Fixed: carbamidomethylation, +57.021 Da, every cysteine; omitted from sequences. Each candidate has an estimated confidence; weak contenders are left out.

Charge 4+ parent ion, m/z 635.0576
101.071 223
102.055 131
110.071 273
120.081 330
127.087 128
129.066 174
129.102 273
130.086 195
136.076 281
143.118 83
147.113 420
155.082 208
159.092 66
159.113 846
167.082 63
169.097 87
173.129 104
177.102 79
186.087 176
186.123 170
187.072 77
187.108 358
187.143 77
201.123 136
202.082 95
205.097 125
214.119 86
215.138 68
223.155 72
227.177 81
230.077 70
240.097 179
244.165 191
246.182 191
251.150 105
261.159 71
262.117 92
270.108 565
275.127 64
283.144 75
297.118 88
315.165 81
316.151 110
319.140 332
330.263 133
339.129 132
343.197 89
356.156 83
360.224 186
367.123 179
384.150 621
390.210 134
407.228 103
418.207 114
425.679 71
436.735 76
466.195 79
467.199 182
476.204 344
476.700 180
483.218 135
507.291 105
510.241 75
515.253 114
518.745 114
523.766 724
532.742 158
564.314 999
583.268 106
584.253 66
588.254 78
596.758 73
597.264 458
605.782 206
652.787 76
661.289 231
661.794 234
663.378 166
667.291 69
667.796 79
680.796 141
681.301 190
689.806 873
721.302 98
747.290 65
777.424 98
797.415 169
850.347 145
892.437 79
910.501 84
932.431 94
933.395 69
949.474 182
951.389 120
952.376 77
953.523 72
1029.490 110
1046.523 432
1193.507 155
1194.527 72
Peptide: SVEMHHETLEQGLPGDNVGFNVK
Probability: 99%
Modified residues: none; Elemental formula: C109H169N31O37S; Calculated mass: 2536.2016 Da; Precursor error: -0.1 ppm; Explained intensity: 76%; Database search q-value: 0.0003; Observed mass: 2536.201 Da; Residues whose order the peaks leave open: S1-V2, M4-H5
Peak identities: 101.07 is imm Q, 102.06 is imm E, 110.07 is imm H, 120.08 is imm F, 127.09 is internal-PG-CO, 129.10 is y1-H2O, 130.09 is y1-NH3, 147.11 is y1, 155.08 is internal-PG, 159.11 is a2, 169.10 is b2-H2O, 177.10 is internal-GF-CO, 186.09 is internal-QG, 186.12 is internal-NV-CO, 187.11 is b2, 187.14 is internal-TL-CO, 202.08 is internal-DN-CO, 205.10 is internal-GF, 214.12 is internal-NV, 215.14 is internal-TL, 230.08 is internal-DN, 246.18 is y2, 262.12 is internal-FN, 270.11 is internal-PGD, 275.13 is internal-HH, 316.15 is b3, 319.14 is internal-GFN, 343.20 is y3-NH3, 360.22 is y3, 384.15 is internal-PGDN, 418.21 is internal-NVGF, 425.68 is b7 2+, 467.20 is b8-H2O 2+, 476.20 is b8 2+, 483.22 is internal-PGDNV, 507.29 is y4, 515.25 is y10-NH3 2+, 523.77 is y10 2+, 532.74 is b9 2+, 564.31 is y5, 584.25 is b5, 588.25 is b10-H2O 2+, 597.26 is b10 2+, 652.79 is b11-NH3 2+, 661.29 is b11 2+, 661.79 is b11 2+ isotope, 663.38 is y6, 680.80 is b12-H2O 2+, 681.30 is b12-NH3 2+, 689.81 is b12 2+, 721.30 is b6, 777.42 is y7, 850.35 is b7, 892.44 is y8, 932.43 is y9-NH3, 933.40 is b8-H2O, 949.47 is y9, 951.39 is b8, 1029.49 is y10-NH3, 1046.52 is y10, 1193.51 is b10

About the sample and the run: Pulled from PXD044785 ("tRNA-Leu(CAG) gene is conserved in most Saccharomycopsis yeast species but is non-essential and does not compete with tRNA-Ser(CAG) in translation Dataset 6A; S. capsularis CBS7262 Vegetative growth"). Species: Saccharomycopsis capsularis. Conditions of this sample: strain: CBS7262; material: cells; time: vegetative growth, 3 days; medium: YPD agar. The proteins were cleaved with trypsin. MS2 spectra: HCD, acquired on Q Exactive.